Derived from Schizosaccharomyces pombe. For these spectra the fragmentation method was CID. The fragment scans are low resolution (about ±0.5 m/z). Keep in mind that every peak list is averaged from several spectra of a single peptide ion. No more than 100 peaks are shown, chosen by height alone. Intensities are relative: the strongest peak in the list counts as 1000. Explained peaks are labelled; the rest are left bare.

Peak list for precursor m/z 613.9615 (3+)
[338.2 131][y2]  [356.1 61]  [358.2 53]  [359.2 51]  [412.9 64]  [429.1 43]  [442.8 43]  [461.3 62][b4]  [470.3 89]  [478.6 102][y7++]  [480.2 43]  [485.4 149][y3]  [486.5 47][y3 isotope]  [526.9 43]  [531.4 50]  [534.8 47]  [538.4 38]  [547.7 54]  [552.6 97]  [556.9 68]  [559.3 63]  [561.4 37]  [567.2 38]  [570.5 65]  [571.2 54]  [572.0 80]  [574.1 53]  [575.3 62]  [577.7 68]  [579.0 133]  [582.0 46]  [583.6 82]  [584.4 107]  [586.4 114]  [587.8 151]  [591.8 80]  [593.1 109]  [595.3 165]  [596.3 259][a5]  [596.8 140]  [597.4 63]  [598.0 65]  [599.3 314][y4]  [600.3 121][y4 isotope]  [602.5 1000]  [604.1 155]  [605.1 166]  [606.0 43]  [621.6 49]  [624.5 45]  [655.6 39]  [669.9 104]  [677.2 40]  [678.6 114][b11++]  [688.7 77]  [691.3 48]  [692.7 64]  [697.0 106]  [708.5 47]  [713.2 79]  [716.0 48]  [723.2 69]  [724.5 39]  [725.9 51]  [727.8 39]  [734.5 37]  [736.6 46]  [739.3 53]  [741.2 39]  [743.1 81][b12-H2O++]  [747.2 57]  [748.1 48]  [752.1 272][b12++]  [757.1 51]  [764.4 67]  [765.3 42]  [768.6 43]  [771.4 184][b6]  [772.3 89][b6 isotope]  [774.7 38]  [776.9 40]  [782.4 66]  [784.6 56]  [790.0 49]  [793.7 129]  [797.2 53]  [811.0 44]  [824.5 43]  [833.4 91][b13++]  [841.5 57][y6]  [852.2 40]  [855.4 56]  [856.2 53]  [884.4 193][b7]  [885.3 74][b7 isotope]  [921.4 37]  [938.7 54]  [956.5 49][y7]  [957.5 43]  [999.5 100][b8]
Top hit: IPSYYFIDNQNFYR (confidence 99%)
Modifications: none
Chemical formula: C88H118N20O24
Calculated monoisotopic mass: 1838.8628 Da
Share of listed intensity explained: 29%
Species: Schizosaccharomyces pombe